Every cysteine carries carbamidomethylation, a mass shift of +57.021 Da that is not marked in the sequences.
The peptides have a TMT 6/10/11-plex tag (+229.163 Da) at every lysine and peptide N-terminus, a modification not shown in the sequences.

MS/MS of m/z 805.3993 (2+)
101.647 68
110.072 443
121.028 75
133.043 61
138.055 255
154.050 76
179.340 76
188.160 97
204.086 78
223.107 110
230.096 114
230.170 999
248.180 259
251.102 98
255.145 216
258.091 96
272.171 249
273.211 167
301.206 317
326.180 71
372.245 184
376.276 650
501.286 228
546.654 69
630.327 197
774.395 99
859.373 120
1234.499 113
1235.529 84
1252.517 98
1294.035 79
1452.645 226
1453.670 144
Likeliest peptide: AAEESGANCDK
Estimated probability: 0.99
Chemical formula: C59[13C]8H110N16[15N]2O25S
Bond coverage: 5 of 10
Species: Canis lupus
Precursor neutral mass: 1608.784 Da
Cleavage: one end was not made by the enzyme
Residues the ladder does not order: S5-D10
Peaks accounted for: 133.04 is C(cam) immonium | 230.17 is tag ion | 273.21 is a1 | 301.21 is b1 | 372.25 is b2 | 376.28 is y1 | 501.29 is b3 | 630.33 is b4

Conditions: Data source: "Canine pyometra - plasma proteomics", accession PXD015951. Source species: Canis lupus familiaris. Experimental condition: material: blood plasma. Proteolytic enzyme: trypsin. Tandem mass spectra were obtained on Q Exactive Plus.